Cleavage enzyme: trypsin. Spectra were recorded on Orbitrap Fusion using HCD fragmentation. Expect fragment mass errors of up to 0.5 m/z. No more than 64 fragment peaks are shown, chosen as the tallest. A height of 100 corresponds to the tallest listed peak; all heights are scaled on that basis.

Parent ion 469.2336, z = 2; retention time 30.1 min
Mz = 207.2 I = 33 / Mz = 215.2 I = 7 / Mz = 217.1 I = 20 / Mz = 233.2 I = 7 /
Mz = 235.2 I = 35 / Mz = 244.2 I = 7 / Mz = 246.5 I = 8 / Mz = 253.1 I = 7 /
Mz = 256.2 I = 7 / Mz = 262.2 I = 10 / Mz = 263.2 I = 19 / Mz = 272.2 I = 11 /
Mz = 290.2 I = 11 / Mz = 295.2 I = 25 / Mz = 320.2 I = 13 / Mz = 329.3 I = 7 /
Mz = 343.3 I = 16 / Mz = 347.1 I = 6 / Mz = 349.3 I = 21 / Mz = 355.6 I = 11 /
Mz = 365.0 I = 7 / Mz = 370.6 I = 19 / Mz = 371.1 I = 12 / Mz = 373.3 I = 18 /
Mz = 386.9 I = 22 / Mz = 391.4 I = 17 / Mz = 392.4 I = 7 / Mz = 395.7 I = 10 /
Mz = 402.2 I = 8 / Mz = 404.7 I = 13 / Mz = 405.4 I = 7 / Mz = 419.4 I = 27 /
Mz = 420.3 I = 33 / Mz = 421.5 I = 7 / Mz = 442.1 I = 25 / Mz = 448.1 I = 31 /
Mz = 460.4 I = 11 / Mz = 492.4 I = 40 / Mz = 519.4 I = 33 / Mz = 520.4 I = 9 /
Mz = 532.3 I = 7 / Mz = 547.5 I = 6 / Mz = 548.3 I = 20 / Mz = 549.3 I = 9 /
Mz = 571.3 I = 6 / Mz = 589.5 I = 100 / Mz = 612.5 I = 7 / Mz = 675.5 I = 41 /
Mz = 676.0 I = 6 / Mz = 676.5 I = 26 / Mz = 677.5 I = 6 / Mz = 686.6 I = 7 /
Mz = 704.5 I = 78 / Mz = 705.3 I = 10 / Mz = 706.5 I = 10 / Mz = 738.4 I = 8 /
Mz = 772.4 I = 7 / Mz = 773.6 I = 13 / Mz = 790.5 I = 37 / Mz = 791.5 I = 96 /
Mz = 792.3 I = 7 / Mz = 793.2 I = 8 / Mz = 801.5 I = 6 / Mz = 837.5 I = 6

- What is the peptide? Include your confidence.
  FDGVVASDK
Conf.: 99%
Other possibilities: none found

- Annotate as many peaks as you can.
  a2 = 235.2, y2-H2O = 244.2, y2 = 262.2, b2 = 263.2, b3 = 320.2, y3 = 349.3, b4 = 419.4, y4 = 420.3, prec-H2O 2+ = 460.4, y5 = 519.4, y5 isotope = 520.4, b6 = 589.5, y7 = 675.5, y8-H2O = 772.4, y8 = 790.5, b8 = 791.5

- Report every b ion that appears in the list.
  b2, b3, b4, b6 and b8.